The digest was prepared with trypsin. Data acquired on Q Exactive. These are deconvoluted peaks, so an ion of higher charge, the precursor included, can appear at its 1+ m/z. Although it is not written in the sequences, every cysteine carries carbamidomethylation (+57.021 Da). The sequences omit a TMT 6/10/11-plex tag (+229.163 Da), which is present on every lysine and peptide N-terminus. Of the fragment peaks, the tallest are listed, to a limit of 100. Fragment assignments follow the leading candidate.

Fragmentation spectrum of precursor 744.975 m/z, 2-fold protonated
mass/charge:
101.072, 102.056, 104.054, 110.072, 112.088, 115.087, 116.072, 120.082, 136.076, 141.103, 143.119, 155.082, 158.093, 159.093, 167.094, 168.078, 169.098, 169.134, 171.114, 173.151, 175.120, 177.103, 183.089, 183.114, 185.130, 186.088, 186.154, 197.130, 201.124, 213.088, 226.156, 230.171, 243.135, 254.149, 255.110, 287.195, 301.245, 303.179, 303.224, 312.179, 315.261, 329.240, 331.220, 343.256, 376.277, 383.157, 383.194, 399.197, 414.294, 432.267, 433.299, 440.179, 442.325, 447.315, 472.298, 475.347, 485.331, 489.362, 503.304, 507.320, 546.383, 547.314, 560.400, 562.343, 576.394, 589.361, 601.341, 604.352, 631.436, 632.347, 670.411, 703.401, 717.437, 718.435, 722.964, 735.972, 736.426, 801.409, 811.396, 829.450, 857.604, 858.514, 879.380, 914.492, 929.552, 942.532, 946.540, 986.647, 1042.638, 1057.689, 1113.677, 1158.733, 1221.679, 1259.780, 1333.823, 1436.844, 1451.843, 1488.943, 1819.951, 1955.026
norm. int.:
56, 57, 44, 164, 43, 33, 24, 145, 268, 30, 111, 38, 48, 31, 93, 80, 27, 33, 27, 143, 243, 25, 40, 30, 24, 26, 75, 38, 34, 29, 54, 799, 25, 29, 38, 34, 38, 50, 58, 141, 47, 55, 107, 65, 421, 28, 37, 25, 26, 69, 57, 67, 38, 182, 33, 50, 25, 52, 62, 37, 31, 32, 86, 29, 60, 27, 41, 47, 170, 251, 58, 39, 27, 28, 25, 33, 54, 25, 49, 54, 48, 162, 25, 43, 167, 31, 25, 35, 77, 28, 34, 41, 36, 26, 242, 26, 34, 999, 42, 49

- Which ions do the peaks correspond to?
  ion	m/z
y1	376.277
y2	447.315
y3	560.400
y4	631.436
y6	857.604
y7	986.647
y8	1057.689
y9	1158.733
b1	331.220
b2	432.267
b3	503.304
b4	632.347
b6	858.514
b7	929.552
b8	1042.638
b9	1113.677
a1	303.224
a4	604.352
parent-H2O^2	735.972
parent	1488.943
immonium E	102.056
whole tag	230.171

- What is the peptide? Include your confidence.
  1. TTAELIALAK, confident

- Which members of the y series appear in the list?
  y1, y2, y3, y4, y6, y7, y8 and y9.